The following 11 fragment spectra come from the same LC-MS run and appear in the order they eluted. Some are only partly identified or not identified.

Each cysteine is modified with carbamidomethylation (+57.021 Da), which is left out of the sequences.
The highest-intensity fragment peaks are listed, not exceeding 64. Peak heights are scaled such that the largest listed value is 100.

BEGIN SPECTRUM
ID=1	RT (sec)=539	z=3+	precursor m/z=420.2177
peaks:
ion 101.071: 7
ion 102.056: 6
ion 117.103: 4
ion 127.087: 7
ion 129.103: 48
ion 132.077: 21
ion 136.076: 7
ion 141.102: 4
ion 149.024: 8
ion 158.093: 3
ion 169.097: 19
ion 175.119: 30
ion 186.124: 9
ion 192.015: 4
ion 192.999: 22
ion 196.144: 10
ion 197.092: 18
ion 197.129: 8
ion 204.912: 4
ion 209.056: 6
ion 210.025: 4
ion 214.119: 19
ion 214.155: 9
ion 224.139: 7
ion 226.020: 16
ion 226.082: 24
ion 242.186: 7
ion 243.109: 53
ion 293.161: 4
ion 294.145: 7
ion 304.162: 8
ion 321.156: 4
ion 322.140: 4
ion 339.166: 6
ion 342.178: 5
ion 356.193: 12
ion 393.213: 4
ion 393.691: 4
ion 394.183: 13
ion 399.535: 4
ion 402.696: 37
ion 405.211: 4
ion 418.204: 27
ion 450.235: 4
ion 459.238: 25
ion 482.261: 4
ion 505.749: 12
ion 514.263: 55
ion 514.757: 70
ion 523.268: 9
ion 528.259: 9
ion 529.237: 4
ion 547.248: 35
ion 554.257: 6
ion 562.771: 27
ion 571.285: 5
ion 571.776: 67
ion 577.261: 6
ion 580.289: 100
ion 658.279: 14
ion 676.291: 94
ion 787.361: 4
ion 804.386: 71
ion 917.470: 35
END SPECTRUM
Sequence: VNQLKEENER, 0.99
Theoretical neutral mass: 1257.6313 Da
Explained intensity: 72%
Order not fixed by the main ion series: none
Annotated peaks: 175.119 (y1), 304.162 (y2), 418.204 (y3), 547.248 (y4), 676.291 (y5), 804.386 (y6), 402.696 (y6++), 917.470 (y7), 459.238 (y7++), 523.268 (y8++), 580.289 (y9++), 214.119 (b2), 342.178 (b3), 158.093 (y1-NH3), 529.237 (y4-H2O), 658.279 (y5-H2O), 787.361 (y6-NH3), 393.691 (y6-H2O++), 394.183 (y6-NH3++), 450.235 (y7-H2O++), 514.263 (y8-H2O++), 514.757 (y8-NH3++), 571.285 (y9-H2O++), 571.776 (y9-NH3++), 197.092 (b2-NH3), 186.124 (a2), 242.186 (int. LK), 243.109 (int. NQ), 356.193 (int. NQL), 101.071 (immonium Q), 102.056 (immonium E)

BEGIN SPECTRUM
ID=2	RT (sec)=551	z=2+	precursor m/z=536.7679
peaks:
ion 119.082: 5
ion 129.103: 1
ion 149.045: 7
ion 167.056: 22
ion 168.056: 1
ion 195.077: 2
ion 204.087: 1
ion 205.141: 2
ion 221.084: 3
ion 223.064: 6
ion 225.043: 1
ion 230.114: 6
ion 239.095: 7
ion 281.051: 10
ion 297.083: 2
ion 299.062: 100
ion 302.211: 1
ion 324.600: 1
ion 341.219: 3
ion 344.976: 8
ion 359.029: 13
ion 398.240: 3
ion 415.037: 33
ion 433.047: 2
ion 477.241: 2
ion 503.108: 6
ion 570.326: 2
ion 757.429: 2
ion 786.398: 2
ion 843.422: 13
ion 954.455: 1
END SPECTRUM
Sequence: TQGSETAGPPK, 0.90
Theoretical neutral mass: 1071.5197 Da
Explained intensity: 12%
Order not fixed by the main ion series: T1-Q2, S4-E5, T6-A7, P9-K11
Annotated peaks: 341.219 (y3), 398.240 (y4), 570.326 (y6), 786.398 (y8), 843.422 (y9), 230.114 (b2), 129.103 (y1-H2O), 954.455 (y10-NH3), 477.241 (y10-H2O++)

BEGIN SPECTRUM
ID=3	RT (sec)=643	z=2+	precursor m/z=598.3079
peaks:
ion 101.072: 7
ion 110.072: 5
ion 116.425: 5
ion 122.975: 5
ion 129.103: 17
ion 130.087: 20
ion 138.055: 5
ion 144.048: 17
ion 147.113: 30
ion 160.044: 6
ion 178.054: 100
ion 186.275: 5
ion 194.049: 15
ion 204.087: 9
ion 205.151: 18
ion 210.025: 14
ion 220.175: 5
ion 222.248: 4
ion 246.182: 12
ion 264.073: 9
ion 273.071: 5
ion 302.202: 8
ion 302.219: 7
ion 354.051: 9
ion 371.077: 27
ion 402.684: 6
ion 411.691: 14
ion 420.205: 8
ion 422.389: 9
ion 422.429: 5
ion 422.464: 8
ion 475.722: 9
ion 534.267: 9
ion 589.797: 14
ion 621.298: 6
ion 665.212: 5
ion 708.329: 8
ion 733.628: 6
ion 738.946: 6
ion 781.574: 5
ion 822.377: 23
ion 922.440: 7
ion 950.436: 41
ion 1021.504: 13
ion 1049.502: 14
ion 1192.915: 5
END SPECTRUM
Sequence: VRYDSSNQVK, 0.99
Theoretical neutral mass: 1194.5993 Da
Explained intensity: 43%
Order not fixed by the main ion series: V1-D4
Annotated peaks: 147.113 (y1), 246.182 (y2), 534.267 (b4), 621.298 (b5), 708.329 (b6), 822.377 (b7), 411.691 (b7++), 950.436 (b8), 475.722 (b8++), 1049.502 (b9), 129.103 (y1-H2O), 130.087 (y1-NH3), 402.684 (b7-H2O++), 922.440 (a8), 1021.504 (a9), 589.797 (precursor-NH3++), 101.072 (immonium Q)

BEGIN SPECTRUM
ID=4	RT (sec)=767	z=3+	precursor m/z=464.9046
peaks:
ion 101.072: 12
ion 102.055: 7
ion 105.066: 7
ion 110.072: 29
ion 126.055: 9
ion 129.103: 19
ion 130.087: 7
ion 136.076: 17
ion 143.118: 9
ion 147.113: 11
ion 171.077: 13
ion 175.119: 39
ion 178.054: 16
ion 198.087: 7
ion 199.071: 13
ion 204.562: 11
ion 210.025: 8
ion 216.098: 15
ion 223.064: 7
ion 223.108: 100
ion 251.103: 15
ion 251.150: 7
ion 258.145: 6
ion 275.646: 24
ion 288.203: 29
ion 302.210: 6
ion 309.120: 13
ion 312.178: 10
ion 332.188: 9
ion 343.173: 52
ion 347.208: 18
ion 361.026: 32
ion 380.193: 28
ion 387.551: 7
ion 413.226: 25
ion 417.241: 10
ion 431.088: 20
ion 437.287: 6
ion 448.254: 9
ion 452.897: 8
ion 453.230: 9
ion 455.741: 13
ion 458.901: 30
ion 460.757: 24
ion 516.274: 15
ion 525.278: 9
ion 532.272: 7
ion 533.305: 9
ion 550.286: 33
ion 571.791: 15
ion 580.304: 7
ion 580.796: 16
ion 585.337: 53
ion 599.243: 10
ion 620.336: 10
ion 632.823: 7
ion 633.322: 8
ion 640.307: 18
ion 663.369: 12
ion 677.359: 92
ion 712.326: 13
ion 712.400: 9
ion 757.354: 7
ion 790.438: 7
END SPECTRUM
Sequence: QSQESGLLHTHR, 0.99
Theoretical neutral mass: 1391.6906 Da
Explained intensity: 35%
Order not fixed by the main ion series: G6-L7
Annotated peaks: 175.119 (y1), 312.178 (y2), 413.226 (y3), 550.286 (y4), 275.646 (y4++), 663.369 (y5), 332.188 (y5++), 417.241 (y7++), 460.757 (y8++), 525.278 (y9++), 632.823 (y11++), 216.098 (b2), 532.272 (y4-H2O), 516.274 (y9-H2O++), 580.304 (y10-H2O++), 580.796 (y10-NH3++), 198.087 (b2-H2O), 199.071 (b2-NH3), 599.243 (b6-H2O), 712.326 (b7-H2O), 101.072 (a1), 458.901 (precursor-H2O+++), 258.145 (int. SGL), 102.055 (immonium E), 110.072 (immonium H), 633.322 (y11++ 13C)

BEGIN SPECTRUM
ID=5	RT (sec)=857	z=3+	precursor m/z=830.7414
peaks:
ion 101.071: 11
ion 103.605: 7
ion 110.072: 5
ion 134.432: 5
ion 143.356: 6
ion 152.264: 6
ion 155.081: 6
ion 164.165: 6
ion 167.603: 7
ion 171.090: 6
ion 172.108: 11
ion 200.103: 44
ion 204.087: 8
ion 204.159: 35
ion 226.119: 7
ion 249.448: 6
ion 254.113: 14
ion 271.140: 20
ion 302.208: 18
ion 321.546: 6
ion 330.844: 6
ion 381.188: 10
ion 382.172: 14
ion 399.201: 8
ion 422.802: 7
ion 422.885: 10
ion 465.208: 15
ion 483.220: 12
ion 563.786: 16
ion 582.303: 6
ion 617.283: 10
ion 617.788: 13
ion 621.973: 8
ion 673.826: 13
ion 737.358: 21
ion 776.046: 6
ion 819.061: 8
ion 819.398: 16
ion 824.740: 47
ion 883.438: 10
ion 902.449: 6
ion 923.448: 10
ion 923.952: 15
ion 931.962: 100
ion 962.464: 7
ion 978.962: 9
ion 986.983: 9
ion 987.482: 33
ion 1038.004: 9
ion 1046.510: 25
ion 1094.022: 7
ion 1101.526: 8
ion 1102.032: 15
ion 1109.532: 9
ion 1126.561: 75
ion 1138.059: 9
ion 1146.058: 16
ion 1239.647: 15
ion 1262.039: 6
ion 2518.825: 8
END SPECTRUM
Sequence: QAAQTQPSQSSHLPQNQQQQQK, 0.90
Theoretical neutral mass: 2489.2007 Da
Explained intensity: 69%
Order not fixed by the main ion series: Q1-A2, T5-Q6, S8-H12, P14-K22
Annotated peaks: 1126.561 (y9), 563.786 (y9++), 1239.647 (y10), 883.438 (y15++), 931.962 (y16++), 1046.510 (y18++), 1146.058 (y20++), 200.103 (b2), 271.140 (b3), 399.201 (b4), 1109.532 (y9-NH3), 923.448 (y16-NH3++), 986.983 (y17-H2O++), 987.482 (y17-NH3++), 1038.004 (y18-NH3++), 1101.526 (y19-H2O++), 1102.032 (y19-NH3++), 254.113 (b3-NH3), 381.188 (b4-H2O), 382.172 (b4-NH3), 483.220 (b5-NH3), 617.283 (b12-H2O++), 617.788 (b12-NH3++), 673.826 (b13-H2O++), 101.071 (a1), 172.108 (a2), 824.740 (precursor-H2O+++), 226.119 (int. QP), 110.072 (immonium H), 923.952 (y16-NH3++ 13C)

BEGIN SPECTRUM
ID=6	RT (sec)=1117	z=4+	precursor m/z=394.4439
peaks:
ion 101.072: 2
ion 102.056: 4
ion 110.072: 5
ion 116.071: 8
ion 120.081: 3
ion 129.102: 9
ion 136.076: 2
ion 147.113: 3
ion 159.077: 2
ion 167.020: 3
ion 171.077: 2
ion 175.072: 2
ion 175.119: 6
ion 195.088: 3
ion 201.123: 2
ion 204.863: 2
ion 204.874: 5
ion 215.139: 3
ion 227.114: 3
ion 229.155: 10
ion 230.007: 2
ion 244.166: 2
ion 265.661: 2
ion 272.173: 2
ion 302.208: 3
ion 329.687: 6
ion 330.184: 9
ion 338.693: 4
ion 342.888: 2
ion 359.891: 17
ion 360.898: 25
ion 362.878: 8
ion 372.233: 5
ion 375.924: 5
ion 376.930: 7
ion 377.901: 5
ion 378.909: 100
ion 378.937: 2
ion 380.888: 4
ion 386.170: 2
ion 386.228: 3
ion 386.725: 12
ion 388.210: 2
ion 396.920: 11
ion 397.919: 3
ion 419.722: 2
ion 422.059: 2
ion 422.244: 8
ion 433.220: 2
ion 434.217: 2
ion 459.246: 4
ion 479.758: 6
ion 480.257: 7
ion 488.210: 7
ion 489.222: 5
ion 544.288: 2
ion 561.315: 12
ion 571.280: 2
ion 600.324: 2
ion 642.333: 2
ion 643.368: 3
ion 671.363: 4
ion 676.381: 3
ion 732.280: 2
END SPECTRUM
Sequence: SREDEDALEQARR, 0.90
Theoretical neutral mass: 1573.7445 Da
Explained intensity: 16%
Order not fixed by the main ion series: S1-D4, Q10-R12
Annotated peaks: 175.119 (y1), 265.661 (y4++), 330.184 (y5++), 386.725 (y6++), 422.244 (y7++), 479.758 (y8++), 488.210 (b4), 732.280 (b6), 642.333 (y5-NH3), 227.114 (b2-NH3), 101.072 (immonium Q), 102.056 (immonium E)

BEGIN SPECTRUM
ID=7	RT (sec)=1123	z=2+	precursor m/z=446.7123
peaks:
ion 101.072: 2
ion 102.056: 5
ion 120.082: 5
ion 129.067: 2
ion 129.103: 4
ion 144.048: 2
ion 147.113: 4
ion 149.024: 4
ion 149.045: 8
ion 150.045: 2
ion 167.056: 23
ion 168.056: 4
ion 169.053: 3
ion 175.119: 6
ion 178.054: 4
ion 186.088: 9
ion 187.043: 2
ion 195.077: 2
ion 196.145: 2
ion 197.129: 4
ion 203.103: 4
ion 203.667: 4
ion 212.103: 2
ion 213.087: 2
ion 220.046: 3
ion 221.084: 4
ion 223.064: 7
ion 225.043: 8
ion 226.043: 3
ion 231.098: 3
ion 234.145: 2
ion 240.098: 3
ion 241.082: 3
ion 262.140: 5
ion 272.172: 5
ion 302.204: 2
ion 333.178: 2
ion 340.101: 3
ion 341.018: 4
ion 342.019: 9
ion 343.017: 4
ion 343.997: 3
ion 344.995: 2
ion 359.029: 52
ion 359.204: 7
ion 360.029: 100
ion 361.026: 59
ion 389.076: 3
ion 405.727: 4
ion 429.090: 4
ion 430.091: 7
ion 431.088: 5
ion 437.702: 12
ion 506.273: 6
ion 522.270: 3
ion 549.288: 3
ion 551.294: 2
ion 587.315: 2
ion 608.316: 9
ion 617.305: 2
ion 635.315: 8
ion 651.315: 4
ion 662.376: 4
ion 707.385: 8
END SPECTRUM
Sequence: QEEFSPR, 0.90
Theoretical neutral mass: 891.4086 Da
Explained intensity: 13%
Order not fixed by the main ion series: Q1-E2
Annotated peaks: 175.119 (y1), 272.172 (y2), 359.204 (y3), 506.273 (y4), 635.315 (y5), 617.305 (y5-H2O), 240.098 (b2-H2O), 241.082 (b2-NH3), 101.072 (a1), 437.702 (precursor-H2O++), 102.056 (immonium E), 120.082 (immonium F)

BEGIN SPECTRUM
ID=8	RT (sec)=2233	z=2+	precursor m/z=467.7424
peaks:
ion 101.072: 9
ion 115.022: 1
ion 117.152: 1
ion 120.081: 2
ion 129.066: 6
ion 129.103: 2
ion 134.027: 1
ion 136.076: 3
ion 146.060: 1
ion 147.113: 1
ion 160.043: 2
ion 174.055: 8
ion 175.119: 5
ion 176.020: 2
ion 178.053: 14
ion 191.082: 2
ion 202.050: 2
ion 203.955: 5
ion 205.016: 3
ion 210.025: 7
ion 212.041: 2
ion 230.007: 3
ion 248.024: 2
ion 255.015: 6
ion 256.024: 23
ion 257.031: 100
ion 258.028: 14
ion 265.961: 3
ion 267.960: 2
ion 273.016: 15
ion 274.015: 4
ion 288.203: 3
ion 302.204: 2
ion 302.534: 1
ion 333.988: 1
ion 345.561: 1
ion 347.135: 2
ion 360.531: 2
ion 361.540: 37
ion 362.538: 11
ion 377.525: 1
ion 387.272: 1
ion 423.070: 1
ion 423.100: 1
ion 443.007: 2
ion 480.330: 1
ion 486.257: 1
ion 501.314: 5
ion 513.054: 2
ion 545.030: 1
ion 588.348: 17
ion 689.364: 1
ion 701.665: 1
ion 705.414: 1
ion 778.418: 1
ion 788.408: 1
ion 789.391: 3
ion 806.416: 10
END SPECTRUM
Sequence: QM[Oxidation]AVGSGLR, 0.80; or QQM[Oxidation]KDIR, 0.10
More than one sequence is compatible with the scan.
Annotated peaks (first sequence): 175.119 (y1), 288.203 (y2), 588.348 (y6), 806.416 (y8), 347.135 (b3), 788.408 (y8-H2O), 789.391 (y8-NH3), 101.072 (a1)

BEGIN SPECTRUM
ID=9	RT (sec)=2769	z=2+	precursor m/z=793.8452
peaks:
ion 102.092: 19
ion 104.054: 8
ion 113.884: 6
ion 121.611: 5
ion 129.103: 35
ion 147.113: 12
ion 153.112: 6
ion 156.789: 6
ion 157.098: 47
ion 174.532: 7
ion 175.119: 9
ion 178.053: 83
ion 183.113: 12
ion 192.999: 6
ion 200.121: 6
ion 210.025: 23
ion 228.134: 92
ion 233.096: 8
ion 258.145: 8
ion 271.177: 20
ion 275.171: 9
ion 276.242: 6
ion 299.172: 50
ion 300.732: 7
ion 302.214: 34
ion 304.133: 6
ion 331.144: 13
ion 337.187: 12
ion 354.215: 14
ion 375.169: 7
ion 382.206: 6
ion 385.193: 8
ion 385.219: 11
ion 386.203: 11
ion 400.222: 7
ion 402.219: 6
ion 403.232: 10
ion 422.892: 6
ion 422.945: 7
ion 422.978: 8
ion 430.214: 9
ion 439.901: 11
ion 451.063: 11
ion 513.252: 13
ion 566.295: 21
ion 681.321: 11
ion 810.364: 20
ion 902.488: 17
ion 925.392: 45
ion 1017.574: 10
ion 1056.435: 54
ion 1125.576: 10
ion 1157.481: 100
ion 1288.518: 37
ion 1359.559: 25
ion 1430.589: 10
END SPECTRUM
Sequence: GVAAMTMDEDYQQK, 0.99
Theoretical neutral mass: 1585.6752 Da
Explained intensity: 65%
Order not fixed by the main ion series: G1-V2
Annotated peaks: 147.113 (y1), 275.171 (y2), 403.232 (y3), 566.295 (y4), 681.321 (y5), 810.364 (y6), 925.392 (y7), 1056.435 (y8), 1157.481 (y9), 1288.518 (y10), 1359.559 (y11), 1430.589 (y12), 157.098 (b2), 228.134 (b3), 299.172 (b4), 430.214 (b5), 258.145 (y2-NH3), 385.219 (y3-H2O), 386.203 (y3-NH3), 513.252 (b6-H2O), 129.103 (a2), 271.177 (a4), 402.219 (a5), 233.096 (int. MT), 304.133 (int. AMT), 375.169 (int. AAMT), 104.054 (immonium M)

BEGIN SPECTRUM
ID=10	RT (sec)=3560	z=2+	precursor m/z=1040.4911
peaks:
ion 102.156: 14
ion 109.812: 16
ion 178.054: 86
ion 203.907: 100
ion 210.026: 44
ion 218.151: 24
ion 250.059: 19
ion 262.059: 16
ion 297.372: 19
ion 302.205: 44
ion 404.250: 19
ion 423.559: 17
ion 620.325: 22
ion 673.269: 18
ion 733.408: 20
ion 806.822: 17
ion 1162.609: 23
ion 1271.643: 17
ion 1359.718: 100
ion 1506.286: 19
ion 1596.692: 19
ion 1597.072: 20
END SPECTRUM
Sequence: IMDSCNPTSNQVLDTSVAK, 0.90
Theoretical neutral mass: 2078.9613 Da
Explained intensity: 27%
Order not fixed by the main ion series: I1-N6, P7-V12, D14-T15, S16-V17, A18-K19
Annotated peaks: 218.151 (y2), 404.250 (y4), 620.325 (y6), 733.408 (y7), 1359.718 (y13)

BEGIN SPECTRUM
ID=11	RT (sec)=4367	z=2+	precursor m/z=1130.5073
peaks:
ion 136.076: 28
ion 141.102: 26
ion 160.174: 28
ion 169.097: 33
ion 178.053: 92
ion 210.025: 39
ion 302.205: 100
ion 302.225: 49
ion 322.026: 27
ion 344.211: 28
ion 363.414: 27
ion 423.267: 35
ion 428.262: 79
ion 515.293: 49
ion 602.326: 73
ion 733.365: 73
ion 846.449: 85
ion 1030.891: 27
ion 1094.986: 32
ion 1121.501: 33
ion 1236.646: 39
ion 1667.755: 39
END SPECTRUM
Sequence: APYTCGGDSDQYVLMSSPVGR, 0.90
Theoretical neutral mass: 2258.9936 Da
Explained intensity: 57%
Order not fixed by the main ion series: Y3-C5, G6-D10, Q11-V13, P18-R21
Annotated peaks: 428.262 (y4), 515.293 (y5), 602.326 (y6), 733.365 (y7), 846.449 (y8), 1236.646 (y11), 1667.755 (y16), 1094.986 (y20++), 169.097 (b2), 141.102 (a2), 1121.501 (precursor-H2O++), 136.076 (immonium Y)

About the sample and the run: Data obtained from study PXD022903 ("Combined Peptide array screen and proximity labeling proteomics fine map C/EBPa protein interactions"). The origin of the sample is Homo sapiens. Enzymatic digestion was performed using trypsin. Fragmentation type: HCD.